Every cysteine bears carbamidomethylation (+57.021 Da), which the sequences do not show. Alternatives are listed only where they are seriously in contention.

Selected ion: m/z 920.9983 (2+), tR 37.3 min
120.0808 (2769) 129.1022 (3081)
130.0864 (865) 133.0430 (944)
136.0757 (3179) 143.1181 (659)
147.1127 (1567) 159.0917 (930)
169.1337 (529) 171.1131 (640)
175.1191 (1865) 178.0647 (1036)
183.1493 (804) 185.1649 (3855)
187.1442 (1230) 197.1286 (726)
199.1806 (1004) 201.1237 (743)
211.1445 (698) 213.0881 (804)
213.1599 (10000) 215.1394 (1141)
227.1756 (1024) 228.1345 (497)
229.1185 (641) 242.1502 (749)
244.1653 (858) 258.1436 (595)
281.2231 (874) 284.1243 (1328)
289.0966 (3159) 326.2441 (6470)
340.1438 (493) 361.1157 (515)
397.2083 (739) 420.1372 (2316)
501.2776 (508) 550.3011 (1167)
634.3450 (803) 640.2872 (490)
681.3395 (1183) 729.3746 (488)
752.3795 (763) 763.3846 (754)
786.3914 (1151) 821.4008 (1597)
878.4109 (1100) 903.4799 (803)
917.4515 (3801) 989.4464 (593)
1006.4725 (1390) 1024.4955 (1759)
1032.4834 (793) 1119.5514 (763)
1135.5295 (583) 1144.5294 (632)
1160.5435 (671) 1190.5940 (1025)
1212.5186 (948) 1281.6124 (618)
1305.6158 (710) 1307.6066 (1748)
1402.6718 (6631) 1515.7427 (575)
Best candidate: IVLLPDAIQDESTGLEK
How sure: 99%
Other possibilities: none close
Modifications: none
Molecular formula: C81H137N19O29
Precursor error: -0.5 ppm
Backbone bonds with an ion: 11 of 16
Measured neutral mass: 1839.982 Da
Termini: one end was not made by the enzyme
Order not shown by the fragments: I1-V2, S12-E16
Ions assigned: 129.1022 -> y1-H2O | 130.0864 -> y1-NH3 | 143.1181 -> int GL-CO | 147.1127 -> y1 | 171.1131 -> int GL | 183.1493 -> int LP-CO | 185.1649 -> a2 | 199.1806 -> int LL-CO | 211.1445 -> int LP | 213.0881 -> int PD | 213.1599 -> b2 | 227.1756 -> int LL | 242.1502 -> int IQ | 258.1436 -> y2-H2O | 284.1243 -> int PDA | 326.2441 -> b3 | 397.2083 -> int LPDA | 634.3450 -> y6 | 763.3846 -> y7 | 878.4109 -> y8 | 989.4464 -> y9-NH3 | 1006.4725 -> y9 | 1119.5514 -> y10 | 1190.5940 -> y11 | 1305.6158 -> y12 | 1402.6718 -> y13 | 1515.7427 -> y14

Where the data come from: Protease used: trypsin. Precursors were fragmented using HCD; instrument: Q Exactive HF.